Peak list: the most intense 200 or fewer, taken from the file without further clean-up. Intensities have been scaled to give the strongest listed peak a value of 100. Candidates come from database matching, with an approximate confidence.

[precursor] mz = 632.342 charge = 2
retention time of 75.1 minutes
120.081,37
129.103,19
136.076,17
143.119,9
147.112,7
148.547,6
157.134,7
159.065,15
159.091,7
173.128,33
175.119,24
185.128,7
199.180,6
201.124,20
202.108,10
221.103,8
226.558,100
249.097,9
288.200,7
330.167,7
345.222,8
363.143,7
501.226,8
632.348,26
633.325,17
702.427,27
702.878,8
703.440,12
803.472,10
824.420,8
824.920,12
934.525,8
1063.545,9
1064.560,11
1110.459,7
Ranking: {"SLEMTPFIVAR": "99%"}
Modifications: none; Molecular formula: C57H94N14O16S; Monoisotopic mass: 1262.6693 Da; Intensity explained: 34%; Backbone bonds with an ion: 6 of 10; Precursor neutral mass: 1262.669 Da; Residues whose order the peaks leave open: S1-L2, P6-I8, V9-A10
Marked peaks: y1 175.119, y3 345.222, y6 702.427, y7 803.472, y8 934.525, y9 1063.545, b2 201.124, b3 330.167, a2 173.128, immonium F 120.081

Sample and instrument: enzyme=trypsin. Fragmentation was carried out by HCD, with Orbitrap Exploris 480 as the instrument.